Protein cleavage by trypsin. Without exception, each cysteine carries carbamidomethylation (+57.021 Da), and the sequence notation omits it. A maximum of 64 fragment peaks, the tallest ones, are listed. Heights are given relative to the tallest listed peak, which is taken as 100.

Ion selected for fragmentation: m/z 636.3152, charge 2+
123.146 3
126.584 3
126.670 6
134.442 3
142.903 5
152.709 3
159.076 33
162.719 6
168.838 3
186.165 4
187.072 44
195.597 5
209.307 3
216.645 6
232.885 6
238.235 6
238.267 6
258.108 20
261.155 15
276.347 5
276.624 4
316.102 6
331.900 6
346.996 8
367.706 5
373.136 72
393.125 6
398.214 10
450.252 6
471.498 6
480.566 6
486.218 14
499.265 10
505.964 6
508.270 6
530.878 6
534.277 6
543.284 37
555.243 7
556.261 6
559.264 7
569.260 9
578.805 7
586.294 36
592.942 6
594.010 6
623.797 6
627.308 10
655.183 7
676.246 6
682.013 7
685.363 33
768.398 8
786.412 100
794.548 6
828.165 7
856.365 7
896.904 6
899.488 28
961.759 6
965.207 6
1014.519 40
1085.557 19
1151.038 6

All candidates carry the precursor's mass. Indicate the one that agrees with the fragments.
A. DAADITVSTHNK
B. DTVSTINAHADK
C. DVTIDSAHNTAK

(A)

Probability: 0.99
Explained peaks: 261.16 y2, 398.21 y3, 499.27 y4, 586.29 y5, 685.36 y6, 786.41 y7, 899.49 y8, 450.25 y8^2, 1014.52 y9, 1085.56 y10, 543.28 y10^2, 578.81 y11^2, 187.07 b2, 258.11 b3, 373.14 b4, 486.22 b5, 768.40 y7-H2O, 534.28 y10-H2O^2, 569.26 b6-H2O, 159.08 a2, 627.31 precursor-H2O^2